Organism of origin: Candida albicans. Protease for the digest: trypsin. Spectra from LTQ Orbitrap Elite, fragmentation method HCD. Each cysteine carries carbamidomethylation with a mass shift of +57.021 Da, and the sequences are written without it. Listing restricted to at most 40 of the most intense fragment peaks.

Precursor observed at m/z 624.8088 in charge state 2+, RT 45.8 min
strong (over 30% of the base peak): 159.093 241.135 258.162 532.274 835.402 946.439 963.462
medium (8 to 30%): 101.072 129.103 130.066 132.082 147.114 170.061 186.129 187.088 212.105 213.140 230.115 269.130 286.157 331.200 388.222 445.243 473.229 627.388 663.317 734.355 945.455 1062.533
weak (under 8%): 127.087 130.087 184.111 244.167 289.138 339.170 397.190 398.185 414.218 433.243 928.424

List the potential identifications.
WVQTAMSGGPSK
Est. probability: 99%

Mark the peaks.
mz,ion
258.162,a2+
159.093,imm(W)
835.402,y9+
963.462,y10+
532.274,y6+
946.439,y10-NH3+
734.355,y8+
663.317,y7+
286.157,b2+
445.243,y5+
331.200,y3+
101.072,imm(Q)
473.229,y10-H2O++
388.222,y4+
1062.533,y11+
129.103,y1-H2O+
147.114,y1+
945.455,y10-H2O+
212.105,int GGP
230.115,int QT
414.218,b3+
397.190,b3-NH3+
130.087,y1-NH3+

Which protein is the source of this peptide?
Uncharacterized protein (NUO3, A0A1D8PPB2), residues 19 to 30.

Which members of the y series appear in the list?
y1, y3, y4, y5, y6, y7, y8, y9, y10 and y11.

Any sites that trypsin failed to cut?
There are none.

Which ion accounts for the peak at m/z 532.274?
m/z 532.274 = y6+; the last 6 residues (SGGPSK), charge 1+.